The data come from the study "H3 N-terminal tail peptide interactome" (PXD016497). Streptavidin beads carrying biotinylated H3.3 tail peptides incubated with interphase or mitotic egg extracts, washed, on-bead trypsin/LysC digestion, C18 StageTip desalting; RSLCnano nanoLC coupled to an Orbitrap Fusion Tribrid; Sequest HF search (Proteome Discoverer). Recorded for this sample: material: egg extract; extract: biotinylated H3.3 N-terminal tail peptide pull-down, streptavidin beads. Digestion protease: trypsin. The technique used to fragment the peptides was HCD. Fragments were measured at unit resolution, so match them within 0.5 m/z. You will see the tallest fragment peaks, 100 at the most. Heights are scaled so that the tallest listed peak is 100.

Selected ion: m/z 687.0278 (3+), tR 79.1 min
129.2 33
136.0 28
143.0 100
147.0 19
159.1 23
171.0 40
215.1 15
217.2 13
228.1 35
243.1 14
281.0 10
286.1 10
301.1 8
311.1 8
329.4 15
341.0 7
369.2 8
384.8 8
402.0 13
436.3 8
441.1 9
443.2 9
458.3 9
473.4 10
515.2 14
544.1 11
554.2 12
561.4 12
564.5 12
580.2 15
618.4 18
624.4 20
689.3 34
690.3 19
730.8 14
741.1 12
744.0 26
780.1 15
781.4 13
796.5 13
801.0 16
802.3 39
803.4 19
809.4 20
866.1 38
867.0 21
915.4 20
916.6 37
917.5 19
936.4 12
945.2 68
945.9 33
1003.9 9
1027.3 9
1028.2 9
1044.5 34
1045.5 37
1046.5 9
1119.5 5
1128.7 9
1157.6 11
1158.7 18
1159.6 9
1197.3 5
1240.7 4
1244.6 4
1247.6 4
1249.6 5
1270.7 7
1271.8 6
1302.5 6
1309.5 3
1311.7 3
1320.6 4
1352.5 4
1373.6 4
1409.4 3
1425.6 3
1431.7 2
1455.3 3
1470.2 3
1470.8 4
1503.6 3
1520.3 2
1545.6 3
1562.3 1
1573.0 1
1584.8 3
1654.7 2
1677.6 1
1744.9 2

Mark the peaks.
129.2 -> y1-18 | 143.0 -> a2 | 147.0 -> y1 | 171.0 -> b2 | 228.1 -> b3 | 243.1 -> y2-18 | 301.1 -> a4 | 311.1 -> b4-18 | 402.0 -> y7^2 | 458.3 -> y8^2 or y12^3 | 618.4 -> y5 | 689.3 -> y6 | 690.3 -> y6 M+1 | 744.0 -> y13^2 | 802.3 -> y7 | 803.4 -> y7 M+1 | 866.1 -> y15^2 | 915.4 -> y8 | 916.6 -> y16^2 | 936.4 -> y17-17^2 or y17-18^2 | 945.2 -> y17^2 | 1044.5 -> y9 | 1157.6 -> y10 | 1270.7 -> y11 | 1271.8 -> y11 M+1

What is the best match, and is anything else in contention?
GLGTDEDTLIEILASRNNK (near certain, 99%)